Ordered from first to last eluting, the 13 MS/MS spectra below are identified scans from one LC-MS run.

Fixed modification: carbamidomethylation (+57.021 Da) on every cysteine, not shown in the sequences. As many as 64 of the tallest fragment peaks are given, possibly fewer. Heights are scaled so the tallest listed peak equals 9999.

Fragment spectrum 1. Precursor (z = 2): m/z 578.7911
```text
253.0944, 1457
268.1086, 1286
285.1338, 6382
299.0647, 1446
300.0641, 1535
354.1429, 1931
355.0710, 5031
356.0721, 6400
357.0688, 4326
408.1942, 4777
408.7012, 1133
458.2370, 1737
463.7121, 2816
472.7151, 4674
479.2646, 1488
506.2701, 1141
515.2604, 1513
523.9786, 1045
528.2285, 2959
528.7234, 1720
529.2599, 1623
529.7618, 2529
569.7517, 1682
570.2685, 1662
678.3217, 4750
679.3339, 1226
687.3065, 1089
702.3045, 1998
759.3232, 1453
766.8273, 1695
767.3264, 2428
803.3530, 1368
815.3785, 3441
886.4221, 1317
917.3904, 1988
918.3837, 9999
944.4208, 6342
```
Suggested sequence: VIEHYENPR
Probability: 0.99
Molecular formula: C51H77N15O16 | Precursor mass error: +0.3 ppm | Precursor neutral mass: 1155.568 Da | Residues the ladder does not order: E6-R9
Annotated peaks: 408.1942 [y6++]; 463.7121 [y7-H2O++]; 472.7151 [y7++]; 479.2646 [b4]; 515.2604 [y4]; 529.2599 [y8++]; 570.2685 [precursor-NH3++]; 678.3217 [y5]; 815.3785 [y6]; 944.4208 [y7]

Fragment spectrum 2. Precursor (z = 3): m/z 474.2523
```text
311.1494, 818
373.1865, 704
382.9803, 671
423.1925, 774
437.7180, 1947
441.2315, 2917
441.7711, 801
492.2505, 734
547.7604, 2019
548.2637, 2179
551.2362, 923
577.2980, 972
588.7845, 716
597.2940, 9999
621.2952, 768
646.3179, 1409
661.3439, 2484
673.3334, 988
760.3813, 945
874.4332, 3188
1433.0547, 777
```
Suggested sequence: VKVGYPTRDEEK
Probability: 0.90
Molecular formula: C62H101N17O21 | Precursor mass error: -0.5 ppm | Precursor neutral mass: 1419.735 Da | Residues the ladder does not order: G4-Y5, P6-K12
Annotated peaks: 373.1865 [int(TRD)]; 437.7180 [y7++]; 441.2315 [y11+++]; 547.7604 [y9++]; 548.2637 [y9++ 13C]; 588.7845 [y10-NH3++]; 597.2940 [y10++]; 661.3439 [y11++]; 874.4332 [y7]

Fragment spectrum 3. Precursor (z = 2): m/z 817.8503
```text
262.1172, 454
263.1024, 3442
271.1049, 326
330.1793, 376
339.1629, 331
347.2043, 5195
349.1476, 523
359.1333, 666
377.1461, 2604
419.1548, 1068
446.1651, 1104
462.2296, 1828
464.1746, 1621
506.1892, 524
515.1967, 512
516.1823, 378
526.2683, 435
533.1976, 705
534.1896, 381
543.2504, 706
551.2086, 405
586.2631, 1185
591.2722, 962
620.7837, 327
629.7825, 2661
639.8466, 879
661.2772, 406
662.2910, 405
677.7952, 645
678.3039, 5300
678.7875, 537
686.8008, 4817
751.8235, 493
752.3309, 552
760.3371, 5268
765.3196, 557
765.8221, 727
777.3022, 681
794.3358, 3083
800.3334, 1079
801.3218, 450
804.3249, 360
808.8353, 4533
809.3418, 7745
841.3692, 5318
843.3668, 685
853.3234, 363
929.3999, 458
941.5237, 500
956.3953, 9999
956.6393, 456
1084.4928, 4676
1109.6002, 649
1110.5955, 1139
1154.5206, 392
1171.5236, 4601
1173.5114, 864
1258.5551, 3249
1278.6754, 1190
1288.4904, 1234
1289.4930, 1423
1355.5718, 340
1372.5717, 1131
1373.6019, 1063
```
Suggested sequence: DFNSSKDYSEDTAR
Probability: 0.99
Molecular formula: C67H99N19O29 | Precursor mass error: +0.3 ppm | Precursor neutral mass: 1633.686 Da | Residues the ladder does not order: T12-R14
Annotated peaks: 262.1172 [int(FN)]; 263.1024 [b2]; 330.1793 [y3-NH3]; 347.2043 [y3]; 349.1476 [a3]; 359.1333 [b3-H2O]; 377.1461 [b3]; 446.1651 [b4-H2O]; 462.2296 [y4]; 464.1746 [b4]; 533.1976 [b5-H2O]; 534.1896 [b5-NH3]; 551.2086 [b5]; 586.2631 [y10++]; 591.2722 [y5]; 629.7825 [y11++]; 661.2772 [y6-NH3]; 677.7952 [y12-H2O++]; 678.3039 [y6]; 686.8008 [y12++]; 751.8235 [y13-NH3++]; 752.3309 [y13-NH3++ 13C]; 760.3371 [y13++]; 777.3022 [b7-NH3]; 794.3358 [b7]; 808.8353 [precursor-H2O++]; 809.3418 [precursor-NH3++]; 841.3692 [y7]; 956.3953 [y8]; 1084.4928 [y9]; 1171.5236 [y10]; 1258.5551 [y11]; 1288.4904 [b11]; 1289.4930 [b11 13C]; 1355.5718 [y12-NH3]

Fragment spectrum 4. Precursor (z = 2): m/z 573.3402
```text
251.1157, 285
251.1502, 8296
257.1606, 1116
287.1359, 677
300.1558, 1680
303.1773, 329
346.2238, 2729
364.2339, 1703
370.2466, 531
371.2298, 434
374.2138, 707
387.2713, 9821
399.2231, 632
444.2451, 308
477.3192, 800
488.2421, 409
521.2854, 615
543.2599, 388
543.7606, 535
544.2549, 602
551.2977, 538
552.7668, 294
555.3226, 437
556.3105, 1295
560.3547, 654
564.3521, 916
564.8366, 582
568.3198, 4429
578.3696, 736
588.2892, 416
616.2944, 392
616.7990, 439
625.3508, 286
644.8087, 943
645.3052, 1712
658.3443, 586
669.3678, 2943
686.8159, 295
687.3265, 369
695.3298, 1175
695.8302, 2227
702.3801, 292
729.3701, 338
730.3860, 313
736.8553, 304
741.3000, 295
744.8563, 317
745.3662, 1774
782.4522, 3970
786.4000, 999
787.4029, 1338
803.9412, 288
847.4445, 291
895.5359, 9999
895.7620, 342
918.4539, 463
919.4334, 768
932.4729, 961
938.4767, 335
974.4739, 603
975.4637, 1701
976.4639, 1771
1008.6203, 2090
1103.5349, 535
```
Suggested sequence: HLLLTPPAGAR
Probability: 0.99
Molecular formula: C52H88N16O13 | Precursor mass error: -5.1 ppm | Precursor neutral mass: 1144.666 Da | Residues the ladder does not order: G9-R11
Annotated peaks: 251.1502 [b2]; 303.1773 [y3]; 346.2238 [b3-H2O]; 364.2339 [b3]; 374.2138 [y4]; 477.3192 [b4]; 551.2977 [y6-NH3]; 560.3547 [b5-H2O]; 568.3198 [y6]; 578.3696 [b5]; 669.3678 [y7]; 782.4522 [y8]; 895.5359 [y9]; 1008.6203 [y10]

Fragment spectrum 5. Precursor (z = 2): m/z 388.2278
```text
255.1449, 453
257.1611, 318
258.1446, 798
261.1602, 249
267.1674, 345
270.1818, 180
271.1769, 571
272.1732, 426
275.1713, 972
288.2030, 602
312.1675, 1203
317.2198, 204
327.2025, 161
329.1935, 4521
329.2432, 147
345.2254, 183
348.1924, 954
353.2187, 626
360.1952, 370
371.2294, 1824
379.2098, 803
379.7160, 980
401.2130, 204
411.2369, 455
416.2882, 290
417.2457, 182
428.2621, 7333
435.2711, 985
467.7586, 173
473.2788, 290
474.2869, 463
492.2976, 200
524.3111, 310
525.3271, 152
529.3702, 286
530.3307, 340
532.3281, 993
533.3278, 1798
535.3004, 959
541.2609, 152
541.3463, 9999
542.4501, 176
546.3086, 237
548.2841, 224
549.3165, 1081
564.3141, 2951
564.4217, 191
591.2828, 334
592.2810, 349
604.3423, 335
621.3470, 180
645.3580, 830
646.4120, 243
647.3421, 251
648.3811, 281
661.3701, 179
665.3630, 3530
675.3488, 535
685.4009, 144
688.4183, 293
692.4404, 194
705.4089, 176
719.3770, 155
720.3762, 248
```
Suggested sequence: SFLVGPR
Probability: 0.99
Molecular formula: C36H58N10O9 | Precursor mass error: +2.9 ppm | Precursor neutral mass: 774.441 Da | Residues the ladder does not order: P6-R7
Annotated peaks: 255.1449 [y2-NH3]; 261.1602 [int(FL)]; 270.1818 [int(LVG)]; 271.1769 [y5++]; 272.1732 [y2]; 312.1675 [y3-NH3]; 329.1935 [y3]; 348.1924 [b3]; 379.7160 [precursor-NH3++]; 411.2369 [y4-NH3]; 428.2621 [y4]; 541.3463 [y5]; 688.4183 [y6]

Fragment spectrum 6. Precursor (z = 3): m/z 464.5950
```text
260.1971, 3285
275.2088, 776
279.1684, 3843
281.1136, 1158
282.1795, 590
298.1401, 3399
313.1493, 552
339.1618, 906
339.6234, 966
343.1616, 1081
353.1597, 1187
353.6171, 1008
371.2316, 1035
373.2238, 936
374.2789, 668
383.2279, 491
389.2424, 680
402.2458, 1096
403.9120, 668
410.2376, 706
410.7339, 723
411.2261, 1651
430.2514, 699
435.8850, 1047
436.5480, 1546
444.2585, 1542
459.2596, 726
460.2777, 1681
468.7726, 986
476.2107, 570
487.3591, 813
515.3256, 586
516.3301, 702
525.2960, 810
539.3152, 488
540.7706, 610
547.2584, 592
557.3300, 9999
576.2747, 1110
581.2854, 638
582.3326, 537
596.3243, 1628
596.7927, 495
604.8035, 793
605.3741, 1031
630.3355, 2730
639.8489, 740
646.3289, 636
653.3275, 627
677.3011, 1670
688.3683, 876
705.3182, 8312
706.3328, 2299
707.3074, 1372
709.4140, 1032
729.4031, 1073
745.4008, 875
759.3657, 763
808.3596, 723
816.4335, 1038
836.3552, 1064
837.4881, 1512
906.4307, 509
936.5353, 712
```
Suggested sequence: LDNLVQIAHNVR
Probability: 0.90
Molecular formula: C60H102N20O18 | Precursor mass error: -3.5 ppm | Precursor neutral mass: 1390.763 Da | Residues the ladder does not order: V5-Q6, H9-R12
Annotated peaks: 343.1616 [b3]; 468.7726 [y8++]; 525.2960 [y4]; 582.3326 [y10++]; 596.3243 [y5]; 639.8489 [y11++]; 709.4140 [y6]; 936.5353 [y8]
Probable co-eluting peptide: LSVWAPTR/2 at m/z 465.27, with 444.2585 [y4]; 630.3355 [y5]; 729.4031 [y6]; 816.4335 [y7]

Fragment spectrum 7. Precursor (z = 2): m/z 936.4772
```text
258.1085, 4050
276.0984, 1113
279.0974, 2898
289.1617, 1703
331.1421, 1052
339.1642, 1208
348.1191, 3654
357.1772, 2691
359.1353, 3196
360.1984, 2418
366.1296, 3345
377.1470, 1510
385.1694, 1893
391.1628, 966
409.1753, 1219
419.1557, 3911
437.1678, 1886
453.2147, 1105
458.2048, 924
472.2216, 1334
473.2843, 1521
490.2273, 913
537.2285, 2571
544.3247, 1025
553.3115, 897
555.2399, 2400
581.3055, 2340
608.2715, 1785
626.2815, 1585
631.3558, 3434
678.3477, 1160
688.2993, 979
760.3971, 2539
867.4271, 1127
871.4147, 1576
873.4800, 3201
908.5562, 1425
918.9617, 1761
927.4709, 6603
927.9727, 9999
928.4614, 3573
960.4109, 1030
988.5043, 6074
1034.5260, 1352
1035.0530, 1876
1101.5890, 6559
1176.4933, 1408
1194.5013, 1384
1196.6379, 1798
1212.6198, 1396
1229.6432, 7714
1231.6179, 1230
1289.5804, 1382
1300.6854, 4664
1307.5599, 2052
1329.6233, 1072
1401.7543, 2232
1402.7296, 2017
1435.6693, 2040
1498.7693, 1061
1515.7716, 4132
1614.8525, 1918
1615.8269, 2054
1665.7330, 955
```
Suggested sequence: QEVNTAQLDLESALANR
Probability: 0.99
Molecular formula: C77H130N24O30 | Precursor mass error: +0.7 ppm | Precursor neutral mass: 1870.940 Da | Residues the ladder does not order: Q1-E2, N16-R17
Annotated peaks: 258.1085 [b2]; 289.1617 [y2]; 339.1642 [b3-H2O]; 357.1772 [b3]; 360.1984 [y3]; 453.2147 [b4-H2O]; 473.2843 [y4]; 544.3247 [y5]; 555.2399 [b5-NH3]; 626.2815 [b6-NH3]; 631.3558 [y6]; 760.3971 [y7]; 867.4271 [b8-NH3]; 873.4800 [y8]; 927.4709 [precursor-H2O++]; 927.9727 [precursor-NH3++]; 988.5043 [y9]; 1101.5890 [y10]; 1212.6198 [y11-NH3]; 1229.6432 [y11]; 1300.6854 [y12]; 1401.7543 [y13]; 1498.7693 [y14-NH3]; 1515.7716 [y14]; 1614.8525 [y15]

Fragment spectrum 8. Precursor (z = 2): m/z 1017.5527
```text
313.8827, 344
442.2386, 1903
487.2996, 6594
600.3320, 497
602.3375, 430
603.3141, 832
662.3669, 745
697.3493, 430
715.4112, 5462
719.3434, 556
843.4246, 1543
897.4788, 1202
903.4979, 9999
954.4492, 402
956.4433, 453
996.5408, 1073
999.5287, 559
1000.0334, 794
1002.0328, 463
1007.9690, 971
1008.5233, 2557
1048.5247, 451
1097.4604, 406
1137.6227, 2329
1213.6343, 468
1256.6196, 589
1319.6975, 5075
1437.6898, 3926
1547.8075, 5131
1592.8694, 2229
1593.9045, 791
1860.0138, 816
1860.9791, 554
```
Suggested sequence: VEGRPSASLPPLDLDALQR
Probability: 0.90
Molecular formula: C88H148N26O29 | Precursor mass error: +0.1 ppm | Precursor neutral mass: 2033.091 Da | Residues the ladder does not order: V1-E2, G3-R4, P5-L9, P10-D13, L14-D15, A16-R19
Annotated peaks: 442.2386 [b4]; 487.2996 [y4]; 715.4112 [y6]; 897.4788 [b9]; 903.4979 [y17++]; 1137.6227 [y10]; 1319.6975 [b13]; 1547.8075 [b15]; 1592.8694 [y15]

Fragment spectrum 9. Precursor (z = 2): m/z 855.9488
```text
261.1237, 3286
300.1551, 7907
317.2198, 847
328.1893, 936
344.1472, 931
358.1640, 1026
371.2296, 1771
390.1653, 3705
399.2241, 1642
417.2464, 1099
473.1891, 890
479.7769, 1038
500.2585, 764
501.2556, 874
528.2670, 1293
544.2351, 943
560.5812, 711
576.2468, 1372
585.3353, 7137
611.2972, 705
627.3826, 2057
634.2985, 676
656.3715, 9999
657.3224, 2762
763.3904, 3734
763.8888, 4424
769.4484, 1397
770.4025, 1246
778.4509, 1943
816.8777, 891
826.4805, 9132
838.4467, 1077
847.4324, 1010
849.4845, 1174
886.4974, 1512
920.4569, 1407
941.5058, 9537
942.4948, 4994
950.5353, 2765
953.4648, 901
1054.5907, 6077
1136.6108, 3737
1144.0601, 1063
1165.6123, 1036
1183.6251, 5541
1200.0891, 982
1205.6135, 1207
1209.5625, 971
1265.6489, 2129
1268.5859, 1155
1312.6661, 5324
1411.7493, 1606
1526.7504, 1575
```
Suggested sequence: ALDVEELDGIAPALER
Probability: 0.99
Molecular formula: C74H123N19O27 | Precursor mass error: -0.3 ppm | Precursor neutral mass: 1709.883 Da | Residues the ladder does not order: A1-L2, P12-A13, L14-R16
Annotated peaks: 300.1551 [b3]; 328.1893 [int(LDV)]; 344.1472 [int(DVE)]; 358.1640 [int(VEE)]; 371.2296 [a4]; 399.2241 [b4]; 417.2464 [y3]; 473.1891 [int(DVEE)]; 528.2670 [b5]; 585.3353 [y5]; 656.3715 [y6]; 763.8888 [y14++]; 769.4484 [y7]; 770.4025 [b7]; 826.4805 [y8]; 847.4324 [precursor-NH3++]; 941.5058 [y9]; 1054.5907 [y10]; 1165.6123 [y11-H2O]; 1183.6251 [y11]; 1205.6135 [b12-H2O]; 1312.6661 [y12]; 1411.7493 [y13]

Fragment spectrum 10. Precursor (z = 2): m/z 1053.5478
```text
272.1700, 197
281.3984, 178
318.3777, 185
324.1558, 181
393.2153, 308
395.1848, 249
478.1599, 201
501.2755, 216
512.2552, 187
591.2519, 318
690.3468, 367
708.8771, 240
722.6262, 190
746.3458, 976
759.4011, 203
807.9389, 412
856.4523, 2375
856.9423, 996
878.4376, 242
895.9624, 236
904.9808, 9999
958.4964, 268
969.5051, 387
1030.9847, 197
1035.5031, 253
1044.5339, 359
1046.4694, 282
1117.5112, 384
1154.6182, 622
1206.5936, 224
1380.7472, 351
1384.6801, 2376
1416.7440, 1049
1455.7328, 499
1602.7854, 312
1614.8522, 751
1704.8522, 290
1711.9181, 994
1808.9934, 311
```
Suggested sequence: APEPPPTPLTFAEAQAELAR
Probability: 0.90
Molecular formula: C95H148N24O30 | Precursor mass error: +0.8 ppm | Precursor neutral mass: 2105.081 Da | Residues the ladder does not order: A1-P2, P8-L9, T10-F11, A12-R20
Annotated peaks: 324.1558 [int(PEP)]; 393.2153 [int(PPPT)]; 690.3468 [b7]; 708.8771 [y13++]; 759.4011 [y14++]; 807.9389 [y15++]; 856.4523 [y16++]; 895.9624 [y17-H2O++]; 904.9808 [y17++]; 958.4964 [y9]; 969.5051 [y18++]; 1044.5339 [precursor-H2O++]; 1206.5936 [y11]; 1416.7440 [y13]; 1614.8522 [y15]; 1711.9181 [y16]

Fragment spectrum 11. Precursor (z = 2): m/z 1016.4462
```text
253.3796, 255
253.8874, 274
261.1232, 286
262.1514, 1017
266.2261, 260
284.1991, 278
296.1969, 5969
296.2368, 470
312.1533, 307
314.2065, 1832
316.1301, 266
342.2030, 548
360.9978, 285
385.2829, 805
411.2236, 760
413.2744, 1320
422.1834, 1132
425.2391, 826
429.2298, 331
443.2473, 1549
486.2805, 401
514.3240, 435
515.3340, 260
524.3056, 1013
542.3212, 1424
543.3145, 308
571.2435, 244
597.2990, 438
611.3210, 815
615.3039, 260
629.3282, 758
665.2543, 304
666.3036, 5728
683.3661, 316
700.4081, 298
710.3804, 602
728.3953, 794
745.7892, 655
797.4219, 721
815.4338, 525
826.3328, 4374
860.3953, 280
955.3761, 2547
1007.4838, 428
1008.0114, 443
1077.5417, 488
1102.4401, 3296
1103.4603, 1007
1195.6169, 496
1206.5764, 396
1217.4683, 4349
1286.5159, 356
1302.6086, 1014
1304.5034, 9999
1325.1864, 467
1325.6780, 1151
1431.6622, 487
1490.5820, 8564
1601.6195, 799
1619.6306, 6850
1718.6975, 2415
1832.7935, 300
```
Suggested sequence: VTIVEWSDFECPFCSR
Probability: 0.99
Molecular formula: C90H130N22O28S2 | Precursor mass error: -4.3 ppm | Precursor neutral mass: 2030.878 Da | Residues the ladder does not order: V1-I3, P12-F13, S15-R16
Annotated peaks: 262.1514 [y2]; 296.1969 [b3-H2O]; 314.2065 [b3]; 316.1301 [int(EW)]; 342.2030 [int(IVE)]; 385.2829 [a4]; 413.2744 [b4]; 422.1834 [y3]; 443.2473 [int(TIVE)]; 514.3240 [a5]; 524.3056 [b5-H2O]; 542.3212 [b5]; 666.3036 [y5]; 710.3804 [b6-H2O]; 728.3953 [b6]; 745.7892 [y11++]; 797.4219 [b7-H2O]; 815.4338 [b7]; 826.3328 [y6]; 955.3761 [y7]; 1077.5417 [b9]; 1102.4401 [y8]; 1206.5764 [b10]; 1217.4683 [y9]; 1286.5159 [y10-H2O]; 1304.5034 [y10]; 1490.5820 [y11]; 1601.6195 [y12-H2O]; 1619.6306 [y12]; 1718.6975 [y13]

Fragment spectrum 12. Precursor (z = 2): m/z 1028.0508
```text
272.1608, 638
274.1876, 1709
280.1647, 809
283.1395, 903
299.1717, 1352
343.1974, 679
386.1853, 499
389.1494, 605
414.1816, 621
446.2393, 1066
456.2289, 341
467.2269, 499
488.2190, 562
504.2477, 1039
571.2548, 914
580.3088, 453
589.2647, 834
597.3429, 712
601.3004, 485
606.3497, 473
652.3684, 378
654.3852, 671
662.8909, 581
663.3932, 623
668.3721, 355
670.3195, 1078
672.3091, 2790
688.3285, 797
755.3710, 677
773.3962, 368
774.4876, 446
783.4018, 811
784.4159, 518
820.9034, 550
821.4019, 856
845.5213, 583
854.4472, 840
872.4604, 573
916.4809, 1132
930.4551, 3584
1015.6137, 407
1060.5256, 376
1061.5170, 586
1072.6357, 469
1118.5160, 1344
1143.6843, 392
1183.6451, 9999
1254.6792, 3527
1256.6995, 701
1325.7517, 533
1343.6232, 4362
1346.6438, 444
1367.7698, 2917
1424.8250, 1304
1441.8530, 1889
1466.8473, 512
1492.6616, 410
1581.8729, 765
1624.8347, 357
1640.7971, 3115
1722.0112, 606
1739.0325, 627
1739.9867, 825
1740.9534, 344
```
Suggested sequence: TVAAMDVLAPGIGEIIGGSQR
Probability: 0.90
Molecular formula: C88H151N25O29S | Precursor mass error: +2.0 ppm | Precursor neutral mass: 2054.087 Da | Residues the ladder does not order: T1-A3, P10-I12, G13-I16, G17-R21
Annotated peaks: 272.1608 [b3]; 343.1974 [b4]; 389.1494 [int(AAMD)]; 456.2289 [b5-H2O]; 504.2477 [y5]; 571.2548 [b6-H2O]; 589.2647 [b6]; 670.3195 [b7-H2O]; 688.3285 [b7]; 783.4018 [b8-H2O]; 854.4472 [b9-H2O]; 872.4604 [b9]; 916.4809 [y9]; 1183.6451 [y12]; 1254.6792 [y13]; 1367.7698 [y14]; 1466.8473 [y15]; 1581.8729 [y16]
Probable co-eluting peptide: QAVQGIAPLHITLVPSLPQGMPLTDDDVR/3 at m/z 1027.89, with 274.1876 [y2]; 299.1717 [b3]; 668.3721 [b7]; 930.4551 [y8]; 1118.5160 [y10]; 1343.6232 [y12]; 1441.8530 [b14]; 1640.7971 [y15]; 1739.0325 [b17]

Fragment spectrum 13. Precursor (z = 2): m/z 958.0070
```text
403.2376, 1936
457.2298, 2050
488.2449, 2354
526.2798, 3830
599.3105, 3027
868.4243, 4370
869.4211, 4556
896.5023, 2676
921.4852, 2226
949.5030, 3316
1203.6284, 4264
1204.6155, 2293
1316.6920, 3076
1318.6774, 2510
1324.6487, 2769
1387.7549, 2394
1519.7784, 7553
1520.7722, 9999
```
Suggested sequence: DLVEAAIALVREEETEK
Probability: 0.90
Molecular formula: C82H139N21O31 | Precursor mass error: +2.5 ppm | Precursor neutral mass: 1913.999 Da | Residues the ladder does not order: D1-E4, A8-L9, V10-K17
Annotated peaks: 457.2298 [b4]; 599.3105 [b6]; 896.5023 [b9]; 949.5030 [precursor-NH3++]; 1203.6284 [y10]; 1316.6920 [y11]; 1387.7549 [y12]; 1520.7722 [b14-H2O]

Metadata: Origin (species): Myxococcus xanthus DK 1622. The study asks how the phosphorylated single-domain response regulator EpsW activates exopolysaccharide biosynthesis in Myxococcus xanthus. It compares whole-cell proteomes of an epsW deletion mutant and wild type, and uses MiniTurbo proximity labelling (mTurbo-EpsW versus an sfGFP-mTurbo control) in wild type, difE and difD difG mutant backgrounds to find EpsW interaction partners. The peptides come from proteins digested with trypsin. Instrument: Orbitrap Exploris 480, HCD.